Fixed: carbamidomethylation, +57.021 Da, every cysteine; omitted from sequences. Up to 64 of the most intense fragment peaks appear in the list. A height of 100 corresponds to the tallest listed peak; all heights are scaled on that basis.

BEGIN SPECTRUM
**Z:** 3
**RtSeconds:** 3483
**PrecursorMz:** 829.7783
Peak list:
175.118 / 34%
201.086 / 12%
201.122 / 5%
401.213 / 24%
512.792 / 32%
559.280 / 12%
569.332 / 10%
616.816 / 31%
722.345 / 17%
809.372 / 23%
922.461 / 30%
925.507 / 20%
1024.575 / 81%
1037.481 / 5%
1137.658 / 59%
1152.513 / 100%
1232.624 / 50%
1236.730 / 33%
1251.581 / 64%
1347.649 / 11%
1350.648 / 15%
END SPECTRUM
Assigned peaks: 175.118 [y1], 401.213 [y3], 559.280 [y5], 722.345 [y6], 809.372 [y7], 922.461 [y8], 1037.481 [y9], 1152.513 [y10], 1251.581 [y11], 1350.648 [y12], 925.507 [b8], 1024.575 [b9], 512.792 [b9++], 1137.658 [b10], 569.332 [b10++], 1236.730 [b11], 201.122 [int. LS]
Possible peptides:
  LLLQRGDEVIVVDDLSYGTPER - 0.99
Mods: none; Chemical formula: C109H179N29O37; Precursor error: +4.6 ppm; Intensity explained: 85%; Observed mass: 2486.313 Da; Residues the ladder does not order: L1-E8, G18-T19, P20-E21

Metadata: Experimental condition: organism: Homo sapiens; material: dental calculus (archaeological); extract: SP3 protein extraction, trypsin digest. Proteolytic enzyme: trypsin. Spectra from Q Exactive.